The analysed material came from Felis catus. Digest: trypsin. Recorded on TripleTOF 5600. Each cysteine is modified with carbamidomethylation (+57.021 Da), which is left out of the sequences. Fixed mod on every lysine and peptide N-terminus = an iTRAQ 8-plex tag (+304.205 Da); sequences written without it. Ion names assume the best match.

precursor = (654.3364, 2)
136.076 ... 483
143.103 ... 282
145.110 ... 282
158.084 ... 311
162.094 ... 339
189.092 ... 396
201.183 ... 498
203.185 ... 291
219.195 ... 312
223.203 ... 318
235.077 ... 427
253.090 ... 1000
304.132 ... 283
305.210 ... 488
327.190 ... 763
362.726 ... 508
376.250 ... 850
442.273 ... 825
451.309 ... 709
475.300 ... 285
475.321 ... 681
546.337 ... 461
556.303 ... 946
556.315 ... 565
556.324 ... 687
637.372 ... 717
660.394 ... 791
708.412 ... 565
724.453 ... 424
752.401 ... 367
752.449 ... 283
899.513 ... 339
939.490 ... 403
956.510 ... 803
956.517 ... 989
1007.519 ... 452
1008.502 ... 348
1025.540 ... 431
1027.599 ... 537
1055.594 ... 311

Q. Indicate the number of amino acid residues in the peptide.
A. Peptide length = 9 residues.

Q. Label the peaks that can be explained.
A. y_2 +M(ox)S (253.090) | b_1 +H (442.273) | b_2 +N (556.315) | b_4 +PV (752.449) | b_5 +F (899.513) | b_6 +G (956.517) | b_7 +V (1055.594) | y_2-18 (235.077) | b_6-17 (939.490) | a_7 (1027.599) | internal-GVM(ox) (304.132)

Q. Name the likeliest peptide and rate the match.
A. HNPVFGVM(ox)S
Assignment confidence: 99%